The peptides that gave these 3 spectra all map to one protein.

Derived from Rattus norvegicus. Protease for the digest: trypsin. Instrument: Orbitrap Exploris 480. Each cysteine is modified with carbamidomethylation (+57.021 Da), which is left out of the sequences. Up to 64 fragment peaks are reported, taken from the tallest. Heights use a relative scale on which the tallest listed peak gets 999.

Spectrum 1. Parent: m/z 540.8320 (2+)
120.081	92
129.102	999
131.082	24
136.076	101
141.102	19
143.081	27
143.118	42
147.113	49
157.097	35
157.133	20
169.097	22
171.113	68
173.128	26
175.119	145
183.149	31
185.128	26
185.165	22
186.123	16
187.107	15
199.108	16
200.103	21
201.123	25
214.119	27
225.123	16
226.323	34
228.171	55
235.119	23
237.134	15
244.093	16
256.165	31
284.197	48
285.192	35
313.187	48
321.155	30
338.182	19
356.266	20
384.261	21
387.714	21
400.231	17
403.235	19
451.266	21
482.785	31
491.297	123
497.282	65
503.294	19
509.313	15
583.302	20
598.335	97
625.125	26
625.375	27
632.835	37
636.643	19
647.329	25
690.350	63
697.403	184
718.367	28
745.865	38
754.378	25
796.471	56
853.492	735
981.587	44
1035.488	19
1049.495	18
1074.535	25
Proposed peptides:
#1 VKGVVFLYR (high, 99%)
Ions assigned: imm F (120.081), internal GV-28 (129.102), imm Y (136.076), internal GV (157.097), y1 (175.119), internal KG (186.123), b2 (228.171), internal GVV (256.165), b3 (285.192), y2-17 (321.155), y2 (338.182), a4 (356.266), b4 (384.261), internal GVVF (403.235), y3 (451.266), y8-17^2 (482.785), y8^2 (491.297), y4 (598.335), y5 (697.403), y6 (796.471), y7 (853.492), y8 (981.587)

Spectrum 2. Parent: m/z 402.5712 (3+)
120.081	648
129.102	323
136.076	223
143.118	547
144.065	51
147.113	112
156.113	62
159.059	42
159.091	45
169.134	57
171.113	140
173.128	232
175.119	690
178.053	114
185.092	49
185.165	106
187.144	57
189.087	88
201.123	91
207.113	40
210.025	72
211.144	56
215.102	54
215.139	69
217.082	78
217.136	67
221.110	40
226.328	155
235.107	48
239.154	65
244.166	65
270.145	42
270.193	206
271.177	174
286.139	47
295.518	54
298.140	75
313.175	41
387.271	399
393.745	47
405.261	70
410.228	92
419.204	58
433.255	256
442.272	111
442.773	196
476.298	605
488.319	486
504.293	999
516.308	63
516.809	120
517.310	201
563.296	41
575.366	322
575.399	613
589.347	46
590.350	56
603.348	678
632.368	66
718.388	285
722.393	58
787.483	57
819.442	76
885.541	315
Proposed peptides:
#1 LRYAVDTVLR (high, 99%)
Ions assigned: imm Y (136.076), internal AV-28 (143.118), internal AV (171.113), internal TV-28 (173.128), y1 (175.119), internal DT-28 (189.087), internal TV (201.123), internal YA-28 (207.113), internal VD (215.102), internal DT (217.082), internal YA (235.107), b2 (270.193), y2-17 (271.177), internal AVD (286.139), y3 (387.271), a3 (405.261), b3 (433.255), a4 (476.298), y4 (488.319), b4 (504.293), y5 (603.348), b6 (718.388), b7 (819.442)

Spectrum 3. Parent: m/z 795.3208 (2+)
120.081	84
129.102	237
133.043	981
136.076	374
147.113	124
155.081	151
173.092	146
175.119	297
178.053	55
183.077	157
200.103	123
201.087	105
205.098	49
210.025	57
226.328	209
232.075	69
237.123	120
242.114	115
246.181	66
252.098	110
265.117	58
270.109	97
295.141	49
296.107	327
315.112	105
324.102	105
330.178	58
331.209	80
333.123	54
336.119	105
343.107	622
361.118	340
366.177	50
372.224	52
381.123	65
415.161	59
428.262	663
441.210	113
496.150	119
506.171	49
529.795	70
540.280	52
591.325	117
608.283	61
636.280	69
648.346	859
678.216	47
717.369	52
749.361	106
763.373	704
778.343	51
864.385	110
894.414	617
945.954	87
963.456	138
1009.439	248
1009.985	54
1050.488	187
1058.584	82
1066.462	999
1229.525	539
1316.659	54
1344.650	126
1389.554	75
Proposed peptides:
#1 EACYGDMDGYPGVR (high, 99%)
Ions assigned: imm C(cam) (133.043), imm Y (136.076), internal PG (155.081), a2 (173.092), y1 (175.119), b2-18 (183.077), b2 (201.087), internal AC (232.075), internal CY-28 (296.107), internal CY (324.102), y3 (331.209), a3 (333.123), internal YGD (336.119), b3-18 (343.107), b3 (361.118), internal CYG (381.123), y4 (428.262), internal CYGD (496.150), b4-18 (506.171), y5 (591.325), y6 (648.346), b6-18 (678.216), y7 (763.373), y8 (894.414), y9 (1009.439), y10 (1066.462), y11 (1229.525), y12 (1389.554)

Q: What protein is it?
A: Brevican core protein (Bcan, P55068).

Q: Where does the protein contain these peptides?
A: VKGVVFLYR (153-161), EACYGDMDGYPGVR (221-234), LRYAVDTVLR (808-817).

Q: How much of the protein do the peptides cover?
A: 33/883 residues (4%).